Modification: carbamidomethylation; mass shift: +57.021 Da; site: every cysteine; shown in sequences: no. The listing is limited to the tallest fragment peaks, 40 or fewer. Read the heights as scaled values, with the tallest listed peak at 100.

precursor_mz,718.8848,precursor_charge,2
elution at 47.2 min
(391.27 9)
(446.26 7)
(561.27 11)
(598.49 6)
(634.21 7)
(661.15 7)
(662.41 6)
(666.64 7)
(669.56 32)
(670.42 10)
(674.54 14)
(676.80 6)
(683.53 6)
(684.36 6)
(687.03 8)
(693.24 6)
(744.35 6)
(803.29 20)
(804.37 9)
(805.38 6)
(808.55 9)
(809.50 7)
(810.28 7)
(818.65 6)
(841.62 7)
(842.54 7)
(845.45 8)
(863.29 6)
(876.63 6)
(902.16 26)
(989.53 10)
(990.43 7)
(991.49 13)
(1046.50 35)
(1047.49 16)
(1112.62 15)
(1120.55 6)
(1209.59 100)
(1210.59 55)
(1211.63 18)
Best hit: VKYGSVEIDELGK (0.99)
Modifications: none
Formula: C64H105N15O22
Monoisotopic mass: 1435.7559 Da
Mass error: -0.6 ppm
Cleavages seen: 9 of 12
Taxon: Gallus gallus
Observed mass: 1435.755 Da
Interpreted peaks: 391.27 = b3 | 446.26 = y4 | 561.27 = y5 | 634.21 = b6 | 669.56 = y12 2+ | 674.54 = y6 | 803.29 = y7 | 804.37 = y7 isotope | 989.53 = y9 | 990.43 = y9 isotope | 991.49 = b9 | 1046.50 = y10 | 1047.49 = y10 isotope | 1120.55 = b10 | 1209.59 = y11 | 1210.59 = y11 isotope

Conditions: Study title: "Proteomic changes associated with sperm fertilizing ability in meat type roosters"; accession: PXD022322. Source species: Gallus gallus. Recorded for this sample: material: spermatozoa. Enzymatic digestion was performed using trypsin. MS instrument: LTQ Orbitrap Velos. Fragment m/z values are accurate only to about 0.5.